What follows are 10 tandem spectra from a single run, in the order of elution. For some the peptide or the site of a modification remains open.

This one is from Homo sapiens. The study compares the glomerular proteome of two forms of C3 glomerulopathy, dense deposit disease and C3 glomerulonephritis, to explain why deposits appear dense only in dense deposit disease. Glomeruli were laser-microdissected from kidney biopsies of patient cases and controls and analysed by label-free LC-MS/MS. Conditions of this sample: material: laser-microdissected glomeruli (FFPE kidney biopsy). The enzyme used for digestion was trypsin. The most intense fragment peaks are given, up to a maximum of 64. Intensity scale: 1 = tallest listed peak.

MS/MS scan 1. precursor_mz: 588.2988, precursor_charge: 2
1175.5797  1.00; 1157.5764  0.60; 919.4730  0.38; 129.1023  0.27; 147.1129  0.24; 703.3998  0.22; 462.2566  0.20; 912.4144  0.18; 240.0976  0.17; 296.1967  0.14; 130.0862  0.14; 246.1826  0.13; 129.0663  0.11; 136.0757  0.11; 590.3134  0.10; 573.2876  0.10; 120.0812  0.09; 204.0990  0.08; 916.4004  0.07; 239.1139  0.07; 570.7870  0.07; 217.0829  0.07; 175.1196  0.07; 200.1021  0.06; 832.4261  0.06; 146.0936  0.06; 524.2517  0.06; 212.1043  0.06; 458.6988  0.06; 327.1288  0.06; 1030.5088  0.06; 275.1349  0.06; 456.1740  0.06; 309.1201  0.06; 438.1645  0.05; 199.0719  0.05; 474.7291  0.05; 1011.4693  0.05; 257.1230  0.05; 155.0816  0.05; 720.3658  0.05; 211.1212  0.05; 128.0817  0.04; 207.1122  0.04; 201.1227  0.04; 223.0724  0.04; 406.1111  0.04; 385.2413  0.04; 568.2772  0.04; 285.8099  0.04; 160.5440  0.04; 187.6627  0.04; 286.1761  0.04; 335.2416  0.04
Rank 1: QQSELQSQ[+0.9840]VK
P(correct): 98%
Monoisotopic mass: 1174.5830 Da; Cleavages seen: 6 of 9; From protein: Isoform 2 of Nebulette (NEBL, O76041-2); Observed mass: 1174.583 Da; Residues the ladder does not order: S3-E4, S7-Q8
Peaks accounted for: 129.10 [y1-H2O]; 130.09 [y1-NH3]; 147.11 [y1]; 239.11 [b2-H2O]; 240.10 [b2-NH3]; 246.18 [y2]; 257.12 [b2]; 327.13 [b3-NH3]; 456.17 [b4-NH3]; 462.26 [y4]; 568.28 [b5-H2O]; 573.29 [y5-NH3]; 590.31 [y5]; 703.40 [y6]; 912.41 [b8-H2O]; 919.47 [y8]; 1011.47 [b9-H2O]; 1030.51 [y9-NH3]

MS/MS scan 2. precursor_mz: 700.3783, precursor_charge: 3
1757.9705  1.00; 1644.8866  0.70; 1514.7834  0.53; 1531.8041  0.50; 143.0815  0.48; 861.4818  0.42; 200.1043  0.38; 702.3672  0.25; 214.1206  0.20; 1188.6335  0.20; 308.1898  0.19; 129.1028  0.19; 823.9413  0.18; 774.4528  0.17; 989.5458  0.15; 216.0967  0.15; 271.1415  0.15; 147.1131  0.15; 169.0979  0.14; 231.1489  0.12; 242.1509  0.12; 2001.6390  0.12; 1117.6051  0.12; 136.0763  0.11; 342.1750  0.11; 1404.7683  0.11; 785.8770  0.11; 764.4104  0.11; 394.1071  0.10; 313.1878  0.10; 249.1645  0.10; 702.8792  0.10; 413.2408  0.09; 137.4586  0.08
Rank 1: AAAQLLQSQAQQSGAQQTK[+14.0157]K
P(correct): 80%
Observed mass: 2098.113 Da
Peaks accounted for: 129.10 [y1-H2O]; 143.08 [b2]; 147.11 [y1]; 200.10 [internal AQ]; 214.12 [b3]; 242.15 [internal QL]; 271.14 [internal AAQ]; 313.19 [internal AQL]; 342.18 [b4]; 702.37 [y13++]; 774.45 [y7]; 861.48 [y8]; 989.55 [y9]; 1117.61 [y10]; 1188.63 [y11]; 1514.78 [y14-NH3]; 1531.80 [y14]; 1644.89 [y15]; 1757.97 [y16]

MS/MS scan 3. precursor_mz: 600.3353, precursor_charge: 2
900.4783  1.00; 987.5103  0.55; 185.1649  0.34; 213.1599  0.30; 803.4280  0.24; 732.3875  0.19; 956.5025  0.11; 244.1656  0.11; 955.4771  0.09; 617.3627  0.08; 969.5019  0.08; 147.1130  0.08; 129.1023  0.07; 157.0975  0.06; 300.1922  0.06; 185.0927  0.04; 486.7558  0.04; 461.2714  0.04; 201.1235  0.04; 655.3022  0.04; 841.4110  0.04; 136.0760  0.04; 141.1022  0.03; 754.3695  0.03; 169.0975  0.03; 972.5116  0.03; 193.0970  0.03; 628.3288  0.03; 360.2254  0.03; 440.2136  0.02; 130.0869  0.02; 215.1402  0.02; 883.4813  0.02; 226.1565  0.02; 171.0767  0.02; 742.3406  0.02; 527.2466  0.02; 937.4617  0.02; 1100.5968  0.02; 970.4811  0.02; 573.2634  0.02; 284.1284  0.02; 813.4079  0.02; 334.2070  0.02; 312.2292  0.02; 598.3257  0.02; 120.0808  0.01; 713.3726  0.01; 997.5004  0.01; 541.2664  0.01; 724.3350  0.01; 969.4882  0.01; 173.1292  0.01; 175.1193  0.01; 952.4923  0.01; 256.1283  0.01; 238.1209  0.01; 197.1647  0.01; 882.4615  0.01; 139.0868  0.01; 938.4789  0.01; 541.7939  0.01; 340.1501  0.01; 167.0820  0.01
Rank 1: VLSPADK[+27.9949]TNVK
P(correct): 90%
Monoisotopic mass: 1198.6558 Da; Cleavages seen: 9 of 10; From protein: Hemoglobin subunit alpha (HBA1, P69905); Observed mass: 1198.656 Da; Residues the ladder does not order: N9-V10
Peaks accounted for: 129.10 [y1-H2O]; 130.09 [y1-NH3]; 141.10 [internal PA-CO]; 147.11 [y1]; 157.10 [internal SP-CO]; 167.08 [internal SP-H2O]; 169.10 [internal PA]; 173.13 [internal LS-CO]; 185.09 [internal SP]; 185.16 [a2]; 201.12 [internal LS]; 213.16 [b2]; 238.12 [internal SPA-H2O]; 256.13 [internal SPA]; 300.19 [b3]; 360.23 [y3]; 440.21 [internal PADK[+27.9949]]; 461.27 [y4]; 541.27 [internal PADK[+27.9949]T]; 541.79 [y10-H2O++]; 617.36 [y5]; 655.30 [internal PADK[+27.9949]TN]; 732.39 [y6]; 803.43 [y7]; 882.46 [y8-H2O]; 900.48 [y8]; 937.46 [b9-NH3]; 969.50 [y9-H2O]; 970.48 [y9-NH3]; 987.51 [y9]; 1100.60 [y10]

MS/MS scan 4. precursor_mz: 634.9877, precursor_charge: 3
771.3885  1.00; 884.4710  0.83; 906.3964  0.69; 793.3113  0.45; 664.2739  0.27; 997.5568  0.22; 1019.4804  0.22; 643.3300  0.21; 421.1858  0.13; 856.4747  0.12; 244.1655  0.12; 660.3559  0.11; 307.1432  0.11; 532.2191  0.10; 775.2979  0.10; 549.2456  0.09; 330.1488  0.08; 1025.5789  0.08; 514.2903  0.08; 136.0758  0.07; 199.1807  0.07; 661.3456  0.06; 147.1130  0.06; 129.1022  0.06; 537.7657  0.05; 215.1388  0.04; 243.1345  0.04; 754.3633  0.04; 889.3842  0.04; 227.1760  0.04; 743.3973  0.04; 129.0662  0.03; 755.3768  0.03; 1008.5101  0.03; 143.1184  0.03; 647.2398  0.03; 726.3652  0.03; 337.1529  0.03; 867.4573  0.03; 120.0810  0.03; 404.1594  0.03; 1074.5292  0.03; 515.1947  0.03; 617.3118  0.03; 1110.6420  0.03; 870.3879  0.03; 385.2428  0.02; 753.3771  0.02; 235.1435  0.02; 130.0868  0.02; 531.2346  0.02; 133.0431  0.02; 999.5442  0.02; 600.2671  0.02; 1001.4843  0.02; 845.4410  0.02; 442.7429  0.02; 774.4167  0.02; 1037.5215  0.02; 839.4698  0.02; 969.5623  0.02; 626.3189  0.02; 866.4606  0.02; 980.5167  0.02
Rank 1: K[+14.0157]LEEEQIILEDQNC[+57.0215]K
P(correct): 75%
Also possible: KLE[+14.0157]EEQIILEDQNC[+57.0215]K (confidence 15%)
From protein: Myosin-9 (MYH9, P35579); Observed mass: 1901.941 Da
Peaks accounted for under the best match: 129.10 [y1-H2O]; 130.09 [y1-NH3]; 133.04 [C(cam) immonium]; 147.11 [y1]; 199.18 [internal II-CO]; 215.14 [internal LE-CO]; 227.18 [internal II]; 243.13 [internal LE]; 307.14 [y2]; 385.24 [b3]; 404.16 [y3-NH3]; 421.19 [y3]; 442.74 [b7++]; 514.29 [b4]; 531.23 [y4-H2O]; 532.22 [y4-NH3]; 549.25 [y4]; 643.33 [b5]; 647.24 [y5-NH3]; 664.27 [y5]; 743.40 [a6]; 753.38 [b6-H2O]; 754.36 [b6-NH3]; 771.39 [b6]; 775.30 [y6-H2O]; 793.31 [y6]; 856.47 [a7]; 866.46 [b7-H2O]; 884.47 [b7]; 906.40 [y7]; 969.56 [a8]; 997.56 [b8]; 1001.48 [y8-H2O]; 1019.48 [y8]; 1110.64 [b9]

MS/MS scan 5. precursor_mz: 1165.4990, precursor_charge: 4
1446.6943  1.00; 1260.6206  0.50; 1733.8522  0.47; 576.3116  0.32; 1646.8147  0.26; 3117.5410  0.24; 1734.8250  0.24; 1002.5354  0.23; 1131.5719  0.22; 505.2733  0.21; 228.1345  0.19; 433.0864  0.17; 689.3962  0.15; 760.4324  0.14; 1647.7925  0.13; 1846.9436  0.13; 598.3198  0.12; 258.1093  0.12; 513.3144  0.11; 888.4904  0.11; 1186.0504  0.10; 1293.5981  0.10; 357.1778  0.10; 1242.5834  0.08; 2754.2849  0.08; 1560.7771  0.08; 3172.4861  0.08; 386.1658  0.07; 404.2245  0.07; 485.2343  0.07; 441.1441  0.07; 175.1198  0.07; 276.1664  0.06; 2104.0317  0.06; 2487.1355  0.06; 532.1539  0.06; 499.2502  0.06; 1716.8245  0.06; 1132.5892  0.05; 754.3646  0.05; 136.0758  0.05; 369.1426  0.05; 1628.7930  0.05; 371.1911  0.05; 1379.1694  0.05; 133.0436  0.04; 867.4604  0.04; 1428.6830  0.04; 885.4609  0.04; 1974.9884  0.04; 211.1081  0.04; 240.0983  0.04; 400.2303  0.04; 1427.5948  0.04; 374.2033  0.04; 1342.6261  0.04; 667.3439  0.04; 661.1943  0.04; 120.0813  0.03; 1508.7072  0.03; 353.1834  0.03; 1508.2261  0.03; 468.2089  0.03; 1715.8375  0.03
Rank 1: C[+39.9949]EC[+57.0215]VEGYQFSDEGTC[+57.0215]VAVVDQRPINYC[+57.0215]ETGLHNC[+57.0215]DIPQR
P(correct): 40%
Observed mass: 4657.967 Da
Peaks accounted for: 120.08 [F immonium]; 133.04 [C(cam) immonium]; 136.08 [Y immonium]; 175.12 [y1]; 400.23 [y3]; 433.09 [b3]; 513.31 [y4]; 532.15 [b4]; 661.19 [b5]; 1186.05 [y19++]; 1293.60 [y11-NH3]; 1342.63 [y22++]; 3172.49 [y27]

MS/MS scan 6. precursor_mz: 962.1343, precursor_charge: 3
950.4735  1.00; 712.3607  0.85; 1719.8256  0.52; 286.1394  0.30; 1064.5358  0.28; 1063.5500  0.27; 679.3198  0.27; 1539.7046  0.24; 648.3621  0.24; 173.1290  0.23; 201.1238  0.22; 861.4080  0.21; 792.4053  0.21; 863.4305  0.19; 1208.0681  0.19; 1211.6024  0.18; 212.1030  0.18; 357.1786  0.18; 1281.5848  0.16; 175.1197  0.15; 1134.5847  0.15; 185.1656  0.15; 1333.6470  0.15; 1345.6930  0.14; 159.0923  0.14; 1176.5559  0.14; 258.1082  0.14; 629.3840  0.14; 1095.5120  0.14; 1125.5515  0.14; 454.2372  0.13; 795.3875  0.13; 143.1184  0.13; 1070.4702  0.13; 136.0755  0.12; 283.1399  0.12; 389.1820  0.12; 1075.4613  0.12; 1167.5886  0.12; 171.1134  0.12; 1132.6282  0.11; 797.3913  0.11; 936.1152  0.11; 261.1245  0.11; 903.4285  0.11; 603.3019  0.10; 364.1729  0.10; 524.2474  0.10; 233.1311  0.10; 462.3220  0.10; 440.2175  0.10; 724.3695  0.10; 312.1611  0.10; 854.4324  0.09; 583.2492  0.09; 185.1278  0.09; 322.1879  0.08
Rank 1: VADALTNAVAHVDDM[+15.9949]PNALSALSDLHAH
P(correct): 80%
Also possible: VADALTNAVAH[+15.9949]VDDMPNALSALSDLHAH (confidence 10%)
From protein: Hemoglobin subunit alpha (HBA1, P69905); Observed mass: 2883.381 Da
Peaks accounted for under the best match: 143.12 [a2]; 171.11 [b2]; 258.11 [internal ADA]; 283.14 [internal PNA]; 286.14 [b3]; 322.19 [internal LHA]; 357.18 [b4]; 364.17 [y3]; 679.32 [y6]; 792.41 [y7]; 795.39 [y15-H2O++]; 863.43 [y8]; 950.47 [y9]; 1063.55 [b11]; 1134.58 [y11]; 1208.07 [y23++]; 1345.69 [y13]; 1539.70 [b15]

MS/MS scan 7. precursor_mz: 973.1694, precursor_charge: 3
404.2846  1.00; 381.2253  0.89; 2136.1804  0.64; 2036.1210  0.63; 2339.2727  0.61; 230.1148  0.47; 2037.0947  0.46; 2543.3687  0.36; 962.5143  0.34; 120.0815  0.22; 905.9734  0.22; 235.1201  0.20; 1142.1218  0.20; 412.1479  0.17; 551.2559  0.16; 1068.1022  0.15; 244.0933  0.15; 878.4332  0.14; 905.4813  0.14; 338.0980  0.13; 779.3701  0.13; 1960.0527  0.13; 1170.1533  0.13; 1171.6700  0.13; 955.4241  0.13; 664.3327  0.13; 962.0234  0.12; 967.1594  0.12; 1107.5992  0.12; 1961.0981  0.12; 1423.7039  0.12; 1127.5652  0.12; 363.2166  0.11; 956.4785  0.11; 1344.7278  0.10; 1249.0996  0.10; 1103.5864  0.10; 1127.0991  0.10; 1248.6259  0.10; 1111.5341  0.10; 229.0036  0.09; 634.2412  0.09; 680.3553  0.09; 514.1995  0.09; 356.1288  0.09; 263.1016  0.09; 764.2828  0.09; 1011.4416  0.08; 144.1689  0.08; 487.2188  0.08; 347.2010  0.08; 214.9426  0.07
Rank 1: ENEGFGFVIISSLNRPESGSTITVPHK isolated at M+2
P(correct): 90%
Monoisotopic mass: 2914.4825 Da; Cleavages seen: 10 of 26; From protein: Membrane-associated guanylate kinase, WW and PDZ domain-containing protein 2 (MAGI2, Q86UL8); Observed mass: 2916.486 Da (M+2 peak); Residues the ladder does not order: E1-N2, G4-F5, S11-T21, I22-V24, P25-K27
Peaks accounted for: 120.08 [F immonium]; 244.09 [b2]; 363.22 [y3-H2O]; 381.23 [y3]; 412.15 [b4-H2O]; 634.24 [b6]; 764.28 [b7-NH3]; 905.48 [y17++]; 962.02 [y18++]; 1068.10 [y20++]; 1111.53 [b21++]; 1170.15 [y22++]; 2036.12 [y19]; 2339.27 [y22]; 2543.37 [y24]

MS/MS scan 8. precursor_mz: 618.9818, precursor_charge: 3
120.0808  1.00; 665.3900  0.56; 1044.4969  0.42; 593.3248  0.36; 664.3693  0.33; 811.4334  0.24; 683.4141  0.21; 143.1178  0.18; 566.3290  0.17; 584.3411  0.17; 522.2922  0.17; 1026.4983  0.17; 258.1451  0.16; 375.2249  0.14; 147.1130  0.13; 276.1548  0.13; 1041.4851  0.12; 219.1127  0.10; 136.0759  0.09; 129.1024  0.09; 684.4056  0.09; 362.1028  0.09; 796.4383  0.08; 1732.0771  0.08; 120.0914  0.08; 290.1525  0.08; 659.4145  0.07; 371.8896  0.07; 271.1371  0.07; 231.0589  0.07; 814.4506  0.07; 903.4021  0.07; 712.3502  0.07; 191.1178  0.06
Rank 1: EQLK[+14.0157]AVMDDFAAFVEK
P(correct): 70%
Also possible: E[+14.0157]QLKAVMDDFAAFVEK (confidence 20%)
From protein: Albumin (ALB, P02768); Observed mass: 1853.924 Da
Peaks accounted for under the best match: 120.08 [F immonium]; 129.10 [y1-H2O]; 147.11 [y1]; 191.12 [internal FA-CO]; 219.11 [internal FA]; 231.06 [internal DD]; 258.15 [y2-H2O]; 276.15 [y2]; 290.15 [internal FAA]; 362.10 [internal MDD]; 375.22 [y3]; 522.29 [y4]; 566.33 [b5-H2O]; 584.34 [b5]; 593.32 [y5]; 664.37 [y6]; 665.39 [b6-H2O]; 683.41 [b6]; 796.44 [b7-H2O]; 811.43 [y7]; 814.45 [b7]; 1026.50 [b9-H2O]; 1041.49 [y9]; 1044.50 [b9]

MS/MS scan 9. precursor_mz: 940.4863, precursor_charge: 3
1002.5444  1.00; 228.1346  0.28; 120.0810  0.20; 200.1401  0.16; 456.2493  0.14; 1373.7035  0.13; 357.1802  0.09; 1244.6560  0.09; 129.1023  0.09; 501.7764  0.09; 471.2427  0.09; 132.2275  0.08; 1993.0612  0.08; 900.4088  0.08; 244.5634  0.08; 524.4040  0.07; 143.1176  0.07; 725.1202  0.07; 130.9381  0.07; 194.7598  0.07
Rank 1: NLEVLNFFNNQIEELPTQ[+0.9840]ISSLQK
P(correct): 45%
Also possible: NLEVLNFFNNQIEELPTQISSLQ[+0.9840]K (confidence 40%)
From protein: Ras suppressor protein 1 (RSU1, Q15404); Observed mass: 2818.437 Da
Peaks accounted for under the best match: 120.08 [F immonium]; 129.10 [y1-H2O]; 200.14 [a2]; 228.13 [b2]; 357.18 [b3]; 456.25 [b4]; 501.78 [y9++]; 1002.54 [y9]; 1244.66 [y11]; 1373.70 [y12]

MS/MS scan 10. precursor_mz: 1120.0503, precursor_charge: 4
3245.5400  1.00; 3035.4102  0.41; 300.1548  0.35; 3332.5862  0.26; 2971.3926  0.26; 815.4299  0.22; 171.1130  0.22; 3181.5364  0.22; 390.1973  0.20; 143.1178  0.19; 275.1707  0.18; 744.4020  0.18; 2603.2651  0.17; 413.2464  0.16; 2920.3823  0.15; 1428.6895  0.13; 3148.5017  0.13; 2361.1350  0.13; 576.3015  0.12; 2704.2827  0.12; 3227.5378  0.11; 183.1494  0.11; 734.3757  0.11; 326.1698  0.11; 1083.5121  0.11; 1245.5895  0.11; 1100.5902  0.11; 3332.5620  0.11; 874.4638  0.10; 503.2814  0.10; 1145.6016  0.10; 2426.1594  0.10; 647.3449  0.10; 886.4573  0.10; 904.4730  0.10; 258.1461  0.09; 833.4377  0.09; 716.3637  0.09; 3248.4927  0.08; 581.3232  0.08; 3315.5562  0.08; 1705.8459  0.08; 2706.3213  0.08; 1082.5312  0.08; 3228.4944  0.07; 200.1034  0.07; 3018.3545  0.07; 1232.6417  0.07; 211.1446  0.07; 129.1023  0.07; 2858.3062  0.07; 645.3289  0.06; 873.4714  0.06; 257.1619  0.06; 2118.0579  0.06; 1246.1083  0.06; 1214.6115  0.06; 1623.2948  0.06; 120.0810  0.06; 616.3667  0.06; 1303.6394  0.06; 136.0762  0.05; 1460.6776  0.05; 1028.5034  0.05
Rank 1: AVEIYASVAQLSPLDSETLENEAN[+0.9840]NIKM[+15.9949]EAENLEQLIDQK
P(correct): 30%
Also possible: AVEIYASVAQLSPLDSETLENEANN[+0.9840]IKM[+15.9949]EAENLEQLIDQK (confidence 30%); AVEIYASVAQLSPLDSETLEN[+0.9840]EANNIKM[+15.9949]EAENLEQLIDQK (confidence 20%); AVEIYASVAQLSPLDSETLENEANNIKM[+15.9949]EAEN[+0.9840]LEQLIDQK (confidence 5%)
From protein: Laminin subunit gamma-1 (LAMC1, P11047); Observed mass: 4476.172 Da
Peaks accounted for under the best match: 129.10 [y1-H2O]; 136.08 [Y immonium]; 143.12 [a2]; 171.11 [b2]; 183.15 [internal PL-CO]; 200.10 [internal AQ]; 211.14 [internal PL]; 257.16 [y2-H2O]; 258.15 [y2-NH3]; 275.17 [y2]; 300.15 [b3]; 326.17 [internal PLD]; 390.20 [y3]; 413.25 [b4]; 503.28 [y4]; 576.30 [b5]; 616.37 [y5]; 647.34 [b6]; 716.36 [b7-H2O]; 734.38 [b7]; 815.43 [b8-H2O]; 833.44 [b8]; 873.47 [y7]; 886.46 [b9-H2O]; 904.47 [b9]; 1082.53 [y28+++]; 1100.59 [y9]; 1145.60 [b11]; 1232.64 [b12]; 1245.59 [y21++]; 1428.69 [y25-CH4SO++]; 1460.68 [y25++]; 1623.29 [y28++]; 2118.06 [y18]; 2361.14 [y20]; 2426.16 [y21-CH4SO]; 2603.27 [y22]; 2704.28 [y23]; 2920.38 [y25]; 2971.39 [y26-CH4SO]; 3018.35 [y26-NH3]; 3035.41 [y26]; 3148.50 [y27]; 3181.54 [y28-CH4SO]; 3227.54 [y28-H2O]; 3228.49 [y28-NH3]; 3245.54 [y28]; 3248.49 [b30]; 3315.56 [y29-NH3]; 3332.56 [y29]